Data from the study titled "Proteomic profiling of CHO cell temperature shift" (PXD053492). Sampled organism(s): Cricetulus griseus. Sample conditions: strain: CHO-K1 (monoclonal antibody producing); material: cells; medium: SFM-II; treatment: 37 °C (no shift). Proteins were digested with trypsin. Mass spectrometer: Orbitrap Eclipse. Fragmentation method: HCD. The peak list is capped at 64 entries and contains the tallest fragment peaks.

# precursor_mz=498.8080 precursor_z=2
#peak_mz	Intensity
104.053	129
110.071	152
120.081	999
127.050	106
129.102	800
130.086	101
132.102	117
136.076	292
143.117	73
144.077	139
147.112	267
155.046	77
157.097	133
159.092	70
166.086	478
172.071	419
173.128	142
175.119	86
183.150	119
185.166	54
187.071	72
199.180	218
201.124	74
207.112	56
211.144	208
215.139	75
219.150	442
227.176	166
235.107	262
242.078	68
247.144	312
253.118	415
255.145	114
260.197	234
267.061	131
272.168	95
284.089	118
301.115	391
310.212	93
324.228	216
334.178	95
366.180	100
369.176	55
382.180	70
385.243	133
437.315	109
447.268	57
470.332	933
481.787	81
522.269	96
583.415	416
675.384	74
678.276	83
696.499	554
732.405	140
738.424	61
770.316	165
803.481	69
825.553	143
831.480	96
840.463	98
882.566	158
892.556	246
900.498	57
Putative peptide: NGELLPILK (prob. 99%)
Mods: none | Precursor mass error: -0.1 ppm | Backbone bonds with an ion: 7 of 8 | Protein: Glutaredoxin-3 (Glrx3, A0A8C2MFP7) | Protein positions: 326-334 | Species: Cricetulus griseus | Neutral mass: 995.601 Da | Cleavage: one end was not made by the enzyme | Residues the ladder does not order: P6-I7
Annotated peaks:
y1-H2O: 129.102
y1-NH3: 130.086
a2: 144.077
y1: 147.112
b2-NH3: 155.046
b2: 172.071
y2: 260.197
b3-NH3: 284.089
b3: 301.115
LLP internal: 324.228
y4: 470.332
y5: 583.415
y6: 696.499
y8: 882.566